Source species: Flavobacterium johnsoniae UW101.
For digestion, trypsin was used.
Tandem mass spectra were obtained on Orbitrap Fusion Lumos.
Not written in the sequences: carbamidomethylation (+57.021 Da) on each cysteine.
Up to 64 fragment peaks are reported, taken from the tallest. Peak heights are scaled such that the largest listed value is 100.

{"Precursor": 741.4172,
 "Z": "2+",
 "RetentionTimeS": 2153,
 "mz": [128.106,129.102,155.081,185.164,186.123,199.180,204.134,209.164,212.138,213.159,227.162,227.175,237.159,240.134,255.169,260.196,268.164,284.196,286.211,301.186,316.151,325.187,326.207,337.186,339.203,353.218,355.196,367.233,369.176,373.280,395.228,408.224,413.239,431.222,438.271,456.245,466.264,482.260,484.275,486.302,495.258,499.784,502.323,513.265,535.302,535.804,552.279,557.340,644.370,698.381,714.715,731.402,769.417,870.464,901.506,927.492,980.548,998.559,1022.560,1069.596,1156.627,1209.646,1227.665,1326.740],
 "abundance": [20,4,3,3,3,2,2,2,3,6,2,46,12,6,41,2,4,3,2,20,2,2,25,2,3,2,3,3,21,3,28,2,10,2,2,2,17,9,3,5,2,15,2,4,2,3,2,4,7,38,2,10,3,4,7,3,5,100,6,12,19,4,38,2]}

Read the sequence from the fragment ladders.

The precursor ion at m/z 741.4172 carries charge 2+, so its neutral mass is 1480.820 Da.

The y ladder begins at 19.018 (water plus a proton) and is read from the C-terminus:
y2 204.134: +185.116 = a gap that fits G + K (order open)
y3 301.186: +97.052 = P
y5 486.302: +185.116 = a gap that fits G + K (order open)
y6 557.340: +71.038 = A
y7 644.370: +87.030 = S
y8 731.402: +87.032 = S
y10 901.506: +170.104 = a gap that fits A + V, or G + L/I (order open)
y11 998.559: +97.053 = P
y12 1069.596: +71.037 = A
y13 1156.627: +87.031 = S
y14 1227.665: +71.038 = A
y15 1326.740: +99.075 = V
Step from the last y ion to MH+: 155.09 = L/I with the terminal +42.01

Start at 1.007 (a proton) and follow the b series from the N-terminus:
b? 255.169: +254.162 = a stretch of undetermined residues
b? 326.207: +71.038 = A
b? 413.239: +87.032 = S
b? 484.275: +71.036 = A

Result: (+42.01)-LVASAP<gap 170.104>SSA<gap 185.116>P<gap 185.116>, incomplete where a mass is shown. Mass does not tell L from I, so L stands for either.

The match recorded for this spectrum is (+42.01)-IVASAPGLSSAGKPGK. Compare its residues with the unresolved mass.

Gap 170.104 -> GL (170.106)
Gap 185.116 -> GK (185.116)
Gap 185.116 -> GK (185.116)
Total: 1480.825 Da calculated, 1480.820 Da from the precursor.

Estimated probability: 0.85
Marked peaks: 128.106 -> a1; 129.102 -> y1-H2O; 155.081 -> internal PG; 186.123 -> y2-H2O; 204.134 -> y2; 227.175 -> a2; 237.159 -> b2-H2O; 255.169 -> b2; 268.164 -> internal PGL; 301.186 -> y3; 326.207 -> b3; 339.203 -> internal APGL; 355.196 -> internal PGLS; 395.228 -> b4-H2O; 413.239 -> b4; 466.264 -> b5-H2O; 484.275 -> b5; 486.302 -> y5; 499.784 -> y11²⁺; 513.265 -> internal PGLSSA; 535.302 -> y12²⁺; 535.804 -> y12²⁺+i; 557.340 -> y6; 644.370 -> y7; 731.402 -> y8; 901.506 -> y10; 980.548 -> y11-H2O; 998.559 -> y11; 1069.596 -> y12; 1156.627 -> y13; 1209.646 -> y14-H2O; 1227.665 -> y14; 1326.740 -> y15